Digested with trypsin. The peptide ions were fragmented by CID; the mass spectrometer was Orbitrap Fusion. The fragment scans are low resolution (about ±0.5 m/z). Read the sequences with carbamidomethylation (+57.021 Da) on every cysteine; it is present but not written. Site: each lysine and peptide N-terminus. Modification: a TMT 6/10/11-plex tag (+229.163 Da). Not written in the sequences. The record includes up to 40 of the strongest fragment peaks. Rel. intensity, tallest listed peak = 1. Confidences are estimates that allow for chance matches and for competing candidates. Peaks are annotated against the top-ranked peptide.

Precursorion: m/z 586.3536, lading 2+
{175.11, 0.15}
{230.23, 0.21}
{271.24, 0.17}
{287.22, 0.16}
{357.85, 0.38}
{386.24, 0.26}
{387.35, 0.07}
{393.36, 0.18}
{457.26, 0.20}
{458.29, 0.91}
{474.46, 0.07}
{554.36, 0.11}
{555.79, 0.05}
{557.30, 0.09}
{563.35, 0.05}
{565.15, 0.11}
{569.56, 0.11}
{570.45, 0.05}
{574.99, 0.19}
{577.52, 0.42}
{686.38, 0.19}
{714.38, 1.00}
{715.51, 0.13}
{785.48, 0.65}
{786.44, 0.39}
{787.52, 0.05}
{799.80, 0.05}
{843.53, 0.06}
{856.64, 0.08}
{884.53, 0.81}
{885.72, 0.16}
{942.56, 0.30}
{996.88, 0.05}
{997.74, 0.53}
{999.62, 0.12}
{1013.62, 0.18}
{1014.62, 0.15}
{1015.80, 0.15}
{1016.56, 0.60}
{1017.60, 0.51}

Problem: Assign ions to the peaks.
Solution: 175.11: y1; 271.24: y2-NH3; 287.22: b1; 386.24: b2; 457.26: b3; 458.29: y4; 577.52: precursor-H2O^2; 686.38: a5; 714.38: b5; 785.48: b6; 786.44: y7; 787.52: y7 isotope; 856.64: a7; 884.53: b7; 885.72: b7 isotope; 997.74: b8

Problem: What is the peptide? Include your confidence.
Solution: GVAQEAVIR
Confidence: firm, 99%
Alternative assignments: none found

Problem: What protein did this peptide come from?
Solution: Narbonolide/10-deoxymethynolide synthase PikA1 (PAPYR_8948, A0ABQ8U9J5), residues 13929 to 13937.

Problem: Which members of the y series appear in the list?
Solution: y1, y4 and y7.

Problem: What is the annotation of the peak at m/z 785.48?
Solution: Ion: b6. m/z: 785.48. Corresponds to the first 6 residues (GVAQEA), charge 1+.

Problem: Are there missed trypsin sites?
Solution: The peptide contains none.